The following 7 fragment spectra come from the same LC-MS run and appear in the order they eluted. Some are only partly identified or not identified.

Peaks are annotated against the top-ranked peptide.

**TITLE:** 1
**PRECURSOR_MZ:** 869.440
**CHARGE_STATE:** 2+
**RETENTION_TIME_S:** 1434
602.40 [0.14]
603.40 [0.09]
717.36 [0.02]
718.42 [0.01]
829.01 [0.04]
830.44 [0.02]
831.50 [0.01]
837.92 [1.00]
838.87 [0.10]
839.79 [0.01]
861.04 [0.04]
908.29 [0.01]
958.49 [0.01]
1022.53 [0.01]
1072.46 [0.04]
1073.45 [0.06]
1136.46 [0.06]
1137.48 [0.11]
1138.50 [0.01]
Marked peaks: {"y5": 602.40, "y6 +N(+0.98)": 717.36, "y9 +NEL": 1073.45, "b9": 1136.46}
Best candidate: (+229.16)-SGGM(+15.99)SNELN(+0.98)NIISR
Conf.: 0.85
Runners-up: nothing close
Calculated monoisotopic mass: 1736.8566 Da
Source protein: ATP-citrate synthase (Acly, Q91V92)
Neutral mass: 1736.865 Da

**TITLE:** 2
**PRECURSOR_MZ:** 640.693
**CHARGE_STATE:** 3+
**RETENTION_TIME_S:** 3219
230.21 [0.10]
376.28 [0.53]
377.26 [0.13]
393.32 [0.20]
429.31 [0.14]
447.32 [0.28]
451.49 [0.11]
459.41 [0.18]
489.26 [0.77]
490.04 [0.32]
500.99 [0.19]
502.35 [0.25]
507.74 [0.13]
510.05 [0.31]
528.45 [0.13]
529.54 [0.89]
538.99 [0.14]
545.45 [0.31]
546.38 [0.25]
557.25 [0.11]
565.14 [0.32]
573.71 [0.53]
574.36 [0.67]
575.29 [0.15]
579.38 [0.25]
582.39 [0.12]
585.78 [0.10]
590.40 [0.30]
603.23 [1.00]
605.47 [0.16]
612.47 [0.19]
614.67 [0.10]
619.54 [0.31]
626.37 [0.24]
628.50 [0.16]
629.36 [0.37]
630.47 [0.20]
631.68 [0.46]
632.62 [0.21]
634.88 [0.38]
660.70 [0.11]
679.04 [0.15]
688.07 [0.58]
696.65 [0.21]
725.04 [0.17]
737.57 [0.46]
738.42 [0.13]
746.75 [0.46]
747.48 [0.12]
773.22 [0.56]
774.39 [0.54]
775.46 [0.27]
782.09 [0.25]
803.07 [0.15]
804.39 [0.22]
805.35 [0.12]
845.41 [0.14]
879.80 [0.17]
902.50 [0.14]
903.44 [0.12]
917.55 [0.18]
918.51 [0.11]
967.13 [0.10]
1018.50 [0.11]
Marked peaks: {"y1 +K(+229.16)": 376.28, "y2 +A": 447.32, "y3 +V": 546.38, "y6 +AMN(-17.03)": 845.41, "y7 +G": 902.50, "y8++ +T": 502.35, "b3 +(+229.16)-DTV": 545.45, "b5 +TT": 747.48, "b6 +G": 804.39, "b7 +L": 917.55, "b7++": 459.41, "b8 +T": 1018.50, "b8++": 510.05, "b10++ +GA": 573.71, "b12++ +MN(-17.03)": 688.07, "b13++ +V": 737.57, "b14++ +A": 773.22, "y2-H2O": 429.31, "y4-NH3": 626.37, "b9-H2O++": 529.54, "prec-H2O+++": 634.88, "y1 M+1": 377.26, "b6 M+1": 805.35, "b7 M+1": 918.51}
Best candidate: (+229.16)-DTVTTGLTGAMN(-17.03)VAK(+229.16)
Conf.: 0.70
Runners-up: nothing close
Neutral mass: 1919.057 Da

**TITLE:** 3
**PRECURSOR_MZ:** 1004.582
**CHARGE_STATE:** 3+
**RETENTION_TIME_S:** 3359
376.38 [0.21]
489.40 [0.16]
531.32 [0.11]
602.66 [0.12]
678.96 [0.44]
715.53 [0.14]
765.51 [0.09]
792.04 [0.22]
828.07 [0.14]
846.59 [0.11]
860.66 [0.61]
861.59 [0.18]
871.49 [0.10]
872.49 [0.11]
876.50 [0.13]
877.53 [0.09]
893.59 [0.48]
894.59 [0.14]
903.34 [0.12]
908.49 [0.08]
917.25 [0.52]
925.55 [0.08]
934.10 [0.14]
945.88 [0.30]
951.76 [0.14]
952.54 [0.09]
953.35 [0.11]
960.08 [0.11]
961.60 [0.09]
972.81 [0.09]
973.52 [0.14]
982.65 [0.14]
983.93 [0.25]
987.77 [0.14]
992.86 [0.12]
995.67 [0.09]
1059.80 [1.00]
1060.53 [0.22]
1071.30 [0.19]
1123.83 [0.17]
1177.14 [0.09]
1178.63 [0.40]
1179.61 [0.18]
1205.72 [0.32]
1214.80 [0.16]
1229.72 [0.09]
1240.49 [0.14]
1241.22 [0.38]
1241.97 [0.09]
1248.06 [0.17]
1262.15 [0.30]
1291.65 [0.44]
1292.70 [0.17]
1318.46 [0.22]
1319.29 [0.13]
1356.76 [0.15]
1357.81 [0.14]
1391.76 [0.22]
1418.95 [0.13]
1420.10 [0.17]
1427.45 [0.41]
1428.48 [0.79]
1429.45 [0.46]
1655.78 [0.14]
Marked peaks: {"y1 +K(+229.16)": 376.38, "y2 +I": 489.40, "y4 +YI": 765.51, "y10++": 715.53, "y12 +PE": 1655.78, "y14++ +K(+229.16)Q": 1071.30, "y17++ +PNE": 1241.22, "y18++ +T": 1291.65, "b3 +(+229.16)-SIT": 531.32, "b6 +PNE": 871.49, "b8 +K(+229.16)Q": 1356.76, "b8++": 678.96, "b10++ +PE": 792.04, "b11++ +H": 860.66, "b12++ +L": 917.25, "b13++ +G": 945.88, "b15++ +LD": 1059.80, "b17++ +Q(+0.98)Y": 1205.72, "b18++ +I": 1262.15, "y5-H2O": 876.50, "y5-H2O M+1": 877.53, "b8 M+1": 1357.81}
Best candidate: (+229.16)-SITPNEK(+229.16)QPEHLGLDQ(+0.98)YIIK(+229.16)
Conf.: 0.80
Runners-up: (+229.16)-SITPNEK(+229.16)QPEHLGLDQYIIK(+229.16) at M+1 - 0.05
Either deamidation, or the instrument picked a heavier isotope.
Source protein: Calcium uptake protein 1, mitochondrial (Micu1, Q8VCX5)
Neutral mass: 3010.724 Da

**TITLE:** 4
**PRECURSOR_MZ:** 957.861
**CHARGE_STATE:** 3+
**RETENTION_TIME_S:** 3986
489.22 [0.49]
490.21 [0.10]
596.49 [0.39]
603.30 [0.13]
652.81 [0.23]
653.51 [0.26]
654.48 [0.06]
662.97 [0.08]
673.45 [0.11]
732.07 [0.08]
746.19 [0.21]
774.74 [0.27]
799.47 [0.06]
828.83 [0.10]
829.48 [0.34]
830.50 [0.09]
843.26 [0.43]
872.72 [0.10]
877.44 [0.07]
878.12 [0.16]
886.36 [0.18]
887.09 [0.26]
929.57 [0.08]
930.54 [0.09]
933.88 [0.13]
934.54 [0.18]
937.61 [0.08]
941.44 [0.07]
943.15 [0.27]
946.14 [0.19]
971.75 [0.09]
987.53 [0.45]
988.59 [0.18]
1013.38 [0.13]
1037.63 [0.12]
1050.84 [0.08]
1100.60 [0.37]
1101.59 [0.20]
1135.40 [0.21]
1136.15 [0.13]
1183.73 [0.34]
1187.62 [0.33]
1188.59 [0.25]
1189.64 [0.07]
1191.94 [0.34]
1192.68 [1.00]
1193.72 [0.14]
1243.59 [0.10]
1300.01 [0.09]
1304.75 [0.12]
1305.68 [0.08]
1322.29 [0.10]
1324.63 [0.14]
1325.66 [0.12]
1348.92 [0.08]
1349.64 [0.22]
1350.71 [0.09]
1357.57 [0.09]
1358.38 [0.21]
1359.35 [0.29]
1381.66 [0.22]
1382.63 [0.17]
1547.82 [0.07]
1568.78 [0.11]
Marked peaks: {"y6": 673.45, "y8 +GV": 829.48, "y9 +T": 930.54, "y10 +G": 987.53, "y11 +L": 1100.60, "y12 +S": 1187.62, "y13 +H": 1324.63, "y13++": 662.97, "y14 +G": 1381.66, "y21++": 1135.40, "y8 M+1": 830.50, "y10 M+1": 988.59, "y11 M+1": 1101.59, "y12 M+1": 1188.59, "y13 M+1": 1325.66, "y14 M+1": 1382.63}
Best candidate: (+229.16)-ARSGDNPVYIWGHSLGTGVATNLVR at M+2
Conf.: 0.85
Runners-up: nothing close
Calculated monoisotopic mass: 2868.5198 Da
Source protein: Lysophosphatidylserine lipase ABHD12 (Abhd12, Q99LR1)
Neutral mass: 2870.561 Da (M+2 peak)

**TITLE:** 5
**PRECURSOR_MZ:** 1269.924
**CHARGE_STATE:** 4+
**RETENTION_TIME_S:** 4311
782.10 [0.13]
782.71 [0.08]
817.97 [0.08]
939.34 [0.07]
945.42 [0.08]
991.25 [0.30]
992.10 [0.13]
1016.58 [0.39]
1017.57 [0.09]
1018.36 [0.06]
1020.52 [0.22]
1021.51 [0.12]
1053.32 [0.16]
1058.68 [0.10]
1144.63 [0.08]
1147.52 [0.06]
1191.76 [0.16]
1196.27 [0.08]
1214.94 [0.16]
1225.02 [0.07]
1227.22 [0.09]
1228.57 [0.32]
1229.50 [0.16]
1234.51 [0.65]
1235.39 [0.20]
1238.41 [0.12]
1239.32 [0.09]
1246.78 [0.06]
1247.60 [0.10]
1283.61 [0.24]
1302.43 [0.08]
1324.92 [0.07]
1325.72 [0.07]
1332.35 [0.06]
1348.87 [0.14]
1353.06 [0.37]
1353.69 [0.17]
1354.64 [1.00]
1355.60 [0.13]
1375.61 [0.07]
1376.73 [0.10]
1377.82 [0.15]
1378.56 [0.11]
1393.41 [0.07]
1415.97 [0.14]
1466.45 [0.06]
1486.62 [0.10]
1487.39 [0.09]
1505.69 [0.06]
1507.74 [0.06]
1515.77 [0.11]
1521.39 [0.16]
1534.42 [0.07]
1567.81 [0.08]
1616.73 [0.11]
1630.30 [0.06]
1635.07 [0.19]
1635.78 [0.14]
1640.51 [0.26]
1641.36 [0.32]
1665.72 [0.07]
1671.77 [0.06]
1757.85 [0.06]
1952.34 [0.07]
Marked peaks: {"y6": 945.42, "y7 +A": 1016.58, "y9 +PD": 1228.57, "y10 +F": 1375.61, "y20++": 1214.94, "y21++ +K(+229.16)": 1393.41, "y23+++ +SV": 991.25, "y26++ +END": 1665.72, "y28++ +AI": 1757.85, "y31+++ +K(+229.16)NA": 1353.06, "y35+++": 1521.39, "b7": 1020.52, "b8 +K(+229.16)": 1377.82, "b10++ +NA": 782.10, "b15++": 1053.32, "b18++ +SVK(+229.16)": 1324.92, "b28+++": 1234.51, "b29+++ +F": 1283.61, "b33+++": 1415.97, "b37+++": 1567.81, "y13-NH3": 1671.77, "y23++ or y11-H2O": 1486.62, "y7 M+1": 1017.57, "b7 M+1": 1021.51, "y9 M+1": 1229.50}
Best candidate: (+229.16)-TALFENDK(+229.16)NAAIENDSVK(+229.16)PTRPSSNAIEFPDANC(+125.05)AGVK(+229.16) at M+1
Conf.: 0.35
Runners-up: (+229.16)-TALFENDK(+229.16)NAAIENDSVK(+229.16)PTRPSSN(+0.98)AIEFPDANC(+125.05)AGVK(+229.16) - 0.20; (+229.16)-TALFEN(+0.98)DK(+229.16)NAAIENDSVK(+229.16)PTRPSSNAIEFPDANC(+125.05)AGVK(+229.16) - 0.10; (+229.16)-TALFENDK(+229.16)NAAIENDSVK(+229.16)PTRPSSNAIEFPDAN(+0.98)C(+125.05)AGVK(+229.16) - 0.10
Either deamidation, or the instrument picked a heavier isotope.
Neutral mass: 5075.667 Da (M+1 peak)

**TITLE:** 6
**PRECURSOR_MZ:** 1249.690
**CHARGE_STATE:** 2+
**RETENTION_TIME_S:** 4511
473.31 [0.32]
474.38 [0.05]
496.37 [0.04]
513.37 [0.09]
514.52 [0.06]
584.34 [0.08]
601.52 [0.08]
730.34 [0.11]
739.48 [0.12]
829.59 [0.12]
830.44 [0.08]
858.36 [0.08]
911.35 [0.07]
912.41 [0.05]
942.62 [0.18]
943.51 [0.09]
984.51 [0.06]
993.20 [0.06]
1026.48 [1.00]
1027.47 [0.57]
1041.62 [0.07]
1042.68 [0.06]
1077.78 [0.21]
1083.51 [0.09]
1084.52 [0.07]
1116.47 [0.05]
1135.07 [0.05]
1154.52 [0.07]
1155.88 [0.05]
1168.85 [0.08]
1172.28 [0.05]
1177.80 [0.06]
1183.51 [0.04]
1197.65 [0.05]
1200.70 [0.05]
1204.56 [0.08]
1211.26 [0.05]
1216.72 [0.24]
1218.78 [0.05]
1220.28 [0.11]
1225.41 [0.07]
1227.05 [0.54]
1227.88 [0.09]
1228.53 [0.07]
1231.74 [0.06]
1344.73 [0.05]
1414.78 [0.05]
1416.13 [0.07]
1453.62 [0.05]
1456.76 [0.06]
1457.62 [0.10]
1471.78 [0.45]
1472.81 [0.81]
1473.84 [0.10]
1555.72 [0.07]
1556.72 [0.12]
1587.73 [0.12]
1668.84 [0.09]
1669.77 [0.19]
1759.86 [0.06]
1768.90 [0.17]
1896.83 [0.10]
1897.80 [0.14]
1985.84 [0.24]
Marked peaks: {"y2 +PK(+229.16)": 473.31, "y3 +Q": 601.52, "y4 +E": 730.34, "y6 +IV": 942.62, "y7 +V": 1041.62, "y8 +L": 1154.52, "y10 +PY": 1414.78, "y11 +G": 1471.78, "y16++": 993.20, "b3 +(+229.16)-DPA": 513.37, "b5 +PE": 739.48, "b7 +TA": 911.35, "b8 +D": 1026.48, "b9 +G": 1083.51, "b12 +PYL": 1456.76, "b13 +V": 1555.72, "b14 +I": 1668.84, "b16 +VE": 1896.83, "y3-NH3": 584.34, "y5 or y13++": 829.59, "y2 M+1": 474.38, "y6 M+1": 943.51, "b8 M+1": 1027.47, "b9 M+1": 1084.52, "b16 M+1": 1897.80}
Best candidate: (+229.16)-DPAPETADGPYLVIVEQPK(+229.16) at M+1
Conf.: 0.99
Runners-up: nothing close
Calculated monoisotopic mass: 2496.3518 Da
Source protein: Nuclear factor NF-kappa-B p100 subunit (Nfkb2, Q9WTK5)
Neutral mass: 2497.365 Da (M+1 peak)

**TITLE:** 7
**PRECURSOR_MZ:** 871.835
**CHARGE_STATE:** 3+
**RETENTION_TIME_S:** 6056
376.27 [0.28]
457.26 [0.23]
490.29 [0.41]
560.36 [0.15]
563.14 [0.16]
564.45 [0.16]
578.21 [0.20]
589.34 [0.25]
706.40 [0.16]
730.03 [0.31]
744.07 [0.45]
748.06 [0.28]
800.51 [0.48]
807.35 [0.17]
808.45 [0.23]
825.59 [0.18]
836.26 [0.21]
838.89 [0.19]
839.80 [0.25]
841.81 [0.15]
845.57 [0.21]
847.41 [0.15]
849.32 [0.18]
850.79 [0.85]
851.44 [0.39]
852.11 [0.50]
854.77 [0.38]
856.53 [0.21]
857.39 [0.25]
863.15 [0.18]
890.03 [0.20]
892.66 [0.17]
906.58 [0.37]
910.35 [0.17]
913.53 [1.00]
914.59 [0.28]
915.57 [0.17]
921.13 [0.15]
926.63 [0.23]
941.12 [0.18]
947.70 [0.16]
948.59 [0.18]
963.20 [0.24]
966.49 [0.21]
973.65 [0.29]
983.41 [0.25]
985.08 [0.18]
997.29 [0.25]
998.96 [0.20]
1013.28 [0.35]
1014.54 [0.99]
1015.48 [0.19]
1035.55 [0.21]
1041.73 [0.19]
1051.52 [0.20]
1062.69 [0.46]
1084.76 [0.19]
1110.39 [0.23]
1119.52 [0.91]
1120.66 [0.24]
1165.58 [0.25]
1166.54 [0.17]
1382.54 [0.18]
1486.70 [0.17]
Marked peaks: {"y1 +K(+229.16)": 376.27, "y3 +VN": 589.34, "y7": 913.53, "y7++": 457.26, "y8 +T": 1014.54, "y9++ +I": 564.45, "y13++": 748.06, "y16++ +GGV": 854.77, "b5": 807.35, "b6 +V": 906.58, "b13": 1486.70, "b13++": 744.07, "b14++ +I": 800.51, "b15++ +T": 850.79, "b19++": 1013.28, "y16-H2O++": 845.57, "y2 or b2": 490.29, "y20++ or b20++": 1062.69, "y7 M+1": 914.59, "y8 M+1": 1015.48}
Best candidate: (+229.16)-FLPGYVGGVQE(-18.01)GAITPAGVVNK(+229.16)
Conf.: 0.85
Runners-up: nothing close
Calculated monoisotopic mass: 2612.4732 Da
Source protein: 7-dehydrocholesterol reductase (Dhcr7, O88455)
Neutral mass: 2612.483 Da

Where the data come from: Source species: Mus musculus. Peptides were generated by digestion with trypsin. Which instrument and fragmentation? LTQ Orbitrap Velos and CID. Low-resolution MS/MS; allow 0.5 m/z on fragment masses.